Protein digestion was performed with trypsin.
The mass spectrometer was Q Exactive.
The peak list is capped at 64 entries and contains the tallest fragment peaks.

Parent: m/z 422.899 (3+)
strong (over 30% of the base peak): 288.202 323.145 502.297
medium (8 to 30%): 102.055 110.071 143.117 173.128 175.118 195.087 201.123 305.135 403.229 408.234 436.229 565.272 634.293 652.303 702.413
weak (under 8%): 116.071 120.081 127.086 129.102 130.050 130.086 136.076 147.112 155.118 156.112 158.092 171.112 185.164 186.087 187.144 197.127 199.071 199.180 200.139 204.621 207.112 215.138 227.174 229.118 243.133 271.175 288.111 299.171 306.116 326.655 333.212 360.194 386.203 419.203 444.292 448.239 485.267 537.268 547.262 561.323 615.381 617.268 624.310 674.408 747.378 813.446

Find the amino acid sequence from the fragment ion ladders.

Precursor m/z = 422.899, charge = 3+, neutral mass = 1265.675 Da.

The y series is read from the C-terminus and starts from water plus a proton (19.018):
y1 175.118: +156.100 = R
y2 288.202: +113.084 = L/I
y3 403.229: +115.027 = D
y4 502.297: +99.068 = V
y5 615.381: +113.084 = L/I
y6 702.413: +87.032 = S
From the end of the y ladder to the whole peptide (MH+): 564.27 = a stretch that the mass alone does not identify

For the b series, read from the N-terminus and start from a proton (1.007):
b2 195.087: +194.080 = a gap (could be G + H, in either order)
b3 323.145: +128.058 = Q
b4 436.229: +113.084 = L/I
b5 565.272: +129.043 = E
b6 652.303: +87.031 = S

Sequence with mass gaps: <gap 194.080>QLESLVDLR. Each L may be isoleucine.

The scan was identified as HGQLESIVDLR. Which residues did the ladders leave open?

HG weighs 194.080, for the gap of 194.080.
Calculated mass 1265.673 Da; observed 1265.675 Da.

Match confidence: confident, 99%
Annotation: y1 = 175.118 | y2 = 288.202 | y3 = 403.229 | y4 = 502.297 | y5 = 615.381 | y6 = 702.413 | b2 = 195.087 | b3 = 323.145 | b4 = 436.229 | b5 = 565.272 | b6 = 652.303 | b6^2 = 326.655 | y1-NH3 = 158.092 | y2-NH3 = 271.175 | y3-NH3 = 386.203 | y4-NH3 = 485.267 | y7-H2O = 813.446 | b3-H2O = 305.135 | b3-NH3 = 306.116 | b4-NH3 = 419.203 | b5-H2O = 547.262 | b6-H2O = 634.293 | b7-H2O = 747.378 | a4 = 408.234 | a6 = 624.310 | internal SI-CO = 173.128 | internal GQ = 186.087 | internal SI = 201.123 | internal LE-CO = 215.138 | internal DL = 229.118 | internal LE = 243.133 | internal GQL = 299.171 | immonium E = 102.055 | immonium H = 110.071